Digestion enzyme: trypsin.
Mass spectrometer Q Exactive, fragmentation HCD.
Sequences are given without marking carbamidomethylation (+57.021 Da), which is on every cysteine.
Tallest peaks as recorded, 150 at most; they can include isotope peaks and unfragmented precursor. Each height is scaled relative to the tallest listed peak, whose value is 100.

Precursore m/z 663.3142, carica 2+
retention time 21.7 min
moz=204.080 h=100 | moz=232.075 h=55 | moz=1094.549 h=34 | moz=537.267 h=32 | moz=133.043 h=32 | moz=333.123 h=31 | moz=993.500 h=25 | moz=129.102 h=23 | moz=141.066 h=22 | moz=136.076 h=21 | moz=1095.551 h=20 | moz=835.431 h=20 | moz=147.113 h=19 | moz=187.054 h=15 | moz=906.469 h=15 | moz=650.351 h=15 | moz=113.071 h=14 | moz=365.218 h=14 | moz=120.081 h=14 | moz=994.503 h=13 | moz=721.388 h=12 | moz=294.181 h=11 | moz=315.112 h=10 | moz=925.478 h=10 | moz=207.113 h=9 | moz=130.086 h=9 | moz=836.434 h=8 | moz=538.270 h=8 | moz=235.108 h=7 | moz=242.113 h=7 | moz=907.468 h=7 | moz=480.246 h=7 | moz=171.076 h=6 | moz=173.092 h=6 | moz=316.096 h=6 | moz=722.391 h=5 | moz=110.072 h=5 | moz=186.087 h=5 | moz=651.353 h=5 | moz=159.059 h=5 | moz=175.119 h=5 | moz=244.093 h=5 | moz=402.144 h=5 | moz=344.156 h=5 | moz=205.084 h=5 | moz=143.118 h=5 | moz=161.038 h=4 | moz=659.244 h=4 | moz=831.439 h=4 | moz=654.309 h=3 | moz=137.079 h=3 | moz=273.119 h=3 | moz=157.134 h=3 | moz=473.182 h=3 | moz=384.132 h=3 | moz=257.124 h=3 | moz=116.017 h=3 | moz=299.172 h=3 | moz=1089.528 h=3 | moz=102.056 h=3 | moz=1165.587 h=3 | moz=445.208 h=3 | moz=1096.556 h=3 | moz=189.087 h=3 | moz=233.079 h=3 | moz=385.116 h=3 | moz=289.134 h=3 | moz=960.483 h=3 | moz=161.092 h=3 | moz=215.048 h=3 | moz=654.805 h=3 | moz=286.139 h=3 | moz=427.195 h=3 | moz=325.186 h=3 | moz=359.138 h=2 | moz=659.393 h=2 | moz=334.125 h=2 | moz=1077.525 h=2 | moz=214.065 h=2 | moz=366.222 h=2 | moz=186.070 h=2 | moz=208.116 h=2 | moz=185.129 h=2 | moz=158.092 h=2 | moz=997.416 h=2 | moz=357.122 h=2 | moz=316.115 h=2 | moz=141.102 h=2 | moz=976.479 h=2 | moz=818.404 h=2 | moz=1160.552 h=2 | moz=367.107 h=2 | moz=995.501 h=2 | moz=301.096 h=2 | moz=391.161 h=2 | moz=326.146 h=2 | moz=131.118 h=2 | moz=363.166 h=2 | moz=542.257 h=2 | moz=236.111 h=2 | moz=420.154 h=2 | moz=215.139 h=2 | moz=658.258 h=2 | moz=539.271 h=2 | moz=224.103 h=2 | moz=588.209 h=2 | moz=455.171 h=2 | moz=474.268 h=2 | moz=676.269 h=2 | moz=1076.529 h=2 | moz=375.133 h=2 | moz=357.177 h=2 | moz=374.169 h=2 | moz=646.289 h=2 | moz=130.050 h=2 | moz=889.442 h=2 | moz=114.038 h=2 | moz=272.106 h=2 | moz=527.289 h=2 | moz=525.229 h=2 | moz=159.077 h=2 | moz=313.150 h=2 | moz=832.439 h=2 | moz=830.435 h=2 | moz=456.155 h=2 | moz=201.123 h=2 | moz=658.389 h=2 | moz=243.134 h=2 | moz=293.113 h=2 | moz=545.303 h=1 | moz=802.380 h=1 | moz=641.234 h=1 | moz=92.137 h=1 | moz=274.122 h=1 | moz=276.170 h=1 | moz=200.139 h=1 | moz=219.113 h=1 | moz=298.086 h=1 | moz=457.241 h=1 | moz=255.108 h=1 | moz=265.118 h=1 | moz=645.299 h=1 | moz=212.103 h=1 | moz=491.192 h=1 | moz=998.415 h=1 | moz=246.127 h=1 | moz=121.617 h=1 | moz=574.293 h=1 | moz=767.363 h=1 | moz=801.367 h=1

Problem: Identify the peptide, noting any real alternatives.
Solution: CATSANAIGDAFK (confidence 99%)

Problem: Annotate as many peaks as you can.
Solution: a2 at 204.08, b2 at 232.08, y11 at 1094.55, y5 at 537.27, a1 at 133.04, b3 at 333.12, y10 at 993.50, y1-H2O at 129.10, SA-H2O internal at 141.07, y11+i at 1095.55, y8 at 835.43, y1 at 147.11, y9 at 906.47, y6 at 650.35, y3 at 365.22, Imm-F at 120.08, y10+i at 994.50, y7 at 721.39, y2 at 294.18, b3-H2O at 315.11, y1-NH3 at 130.09, y8+i at 836.43, y5+i at 538.27, y9+i at 907.47, y4 at 480.25, TS-H2O internal at 171.08, AT internal at 173.09, y7+i at 722.39, AN internal at 186.09, y6+i at 651.35, GDA internal at 244.09, b4-H2O at 402.14, SANA internal at 344.16, a2+i at 205.08, b7-NH3 at 659.24, precursor-H2O²⁺ at 654.31, SAN internal at 273.12, AI-CO internal at 157.13, b5-H2O at 473.18, ANA internal at 257.12, NAI internal at 299.17, y12 at 1165.59, y11+2i at 1096.56, TS internal at 189.09, b2+i at 233.08, TS-CO internal at 161.09, precursor-H2O²⁺+i at 654.81, IGD internal at 286.14, b3+i at 334.13, y11-NH3 at 1077.53, b2-H2O at 214.07, y3+i at 366.22, AI internal at 185.13, AN-CO internal at 158.09, b3-H2O+i at 316.12, y10-NH3 at 976.48, y8-NH3 at 818.40, y10+2i at 995.50, GDAF internal at 391.16, b4 at 420.15, b7-H2O at 658.26, y5+2i at 539.27, b6-NH3 at 588.21, b7 at 676.27, y11-H2O at 1076.53, AIGD internal at 357.18, TSAN internal at 374.17, y9-NH3 at 889.44, SA internal at 159.08, SAN internal+i at 274.12, y2-H2O at 276.17, AF internal at 219.11, SAN-H2O internal at 255.11, b5 at 491.19, y12-H2O²⁺ at 574.29

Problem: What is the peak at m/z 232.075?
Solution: Identity of m/z 232.075: b2 - the first 2 residues (CA), charge 1+.

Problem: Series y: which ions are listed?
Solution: y1, y2, y3, y4, y5, y6, y7, y8, y9, y10, y11 and y12.

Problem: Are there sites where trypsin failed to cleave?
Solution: It has none.

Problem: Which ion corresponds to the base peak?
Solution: That peak, m/z 204.080, is a2: the first 2 residues (CA), charge 1+, minus CO.